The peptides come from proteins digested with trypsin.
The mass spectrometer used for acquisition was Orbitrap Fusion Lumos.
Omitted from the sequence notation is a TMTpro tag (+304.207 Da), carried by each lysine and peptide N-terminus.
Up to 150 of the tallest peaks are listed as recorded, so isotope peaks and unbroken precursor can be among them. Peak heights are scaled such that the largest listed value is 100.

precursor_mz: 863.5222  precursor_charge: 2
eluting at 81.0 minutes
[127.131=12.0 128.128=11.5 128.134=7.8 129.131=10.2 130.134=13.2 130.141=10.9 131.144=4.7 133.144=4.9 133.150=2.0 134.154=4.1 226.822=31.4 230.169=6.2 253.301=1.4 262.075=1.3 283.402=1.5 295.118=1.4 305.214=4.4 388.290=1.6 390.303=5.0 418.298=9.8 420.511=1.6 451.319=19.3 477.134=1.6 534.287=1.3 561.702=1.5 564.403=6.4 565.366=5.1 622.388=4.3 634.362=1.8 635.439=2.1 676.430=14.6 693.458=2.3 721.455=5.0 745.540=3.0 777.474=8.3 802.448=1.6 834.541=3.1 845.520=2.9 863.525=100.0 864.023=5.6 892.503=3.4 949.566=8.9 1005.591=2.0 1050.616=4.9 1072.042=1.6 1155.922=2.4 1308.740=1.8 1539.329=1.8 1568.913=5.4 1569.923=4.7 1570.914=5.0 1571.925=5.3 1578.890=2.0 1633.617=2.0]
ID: IFGVIDTPQK
Confidence: very strong, 99%
Formula: C68[13C]14H134N14[15N]4O21 | Theoretical neutral mass: 1725.0322 Da | Precursor error: -1.4 ppm | Share of listed intensity explained: 75% | Order taken from the database: P8-Q9
Marked peaks:
  127.131 reporter
  128.128 reporter
  128.134 reporter
  129.131 reporter
  130.134 reporter
  130.141 reporter
  131.144 reporter
  133.144 reporter
  133.150 reporter
  134.154 reporter
  305.214 cleaved tag
  390.303 a1
  418.298 b1
  451.319 y1
  565.366 b2
  622.388 b3
  676.430 y3
  693.458 a4
  721.455 b4
  777.474 y4
  834.541 b5
  863.525 p²⁺
  864.023 p²⁺ M+1
  892.503 y5
  949.566 b6
  1005.591 y6
  1050.616 b7
  1308.740 y9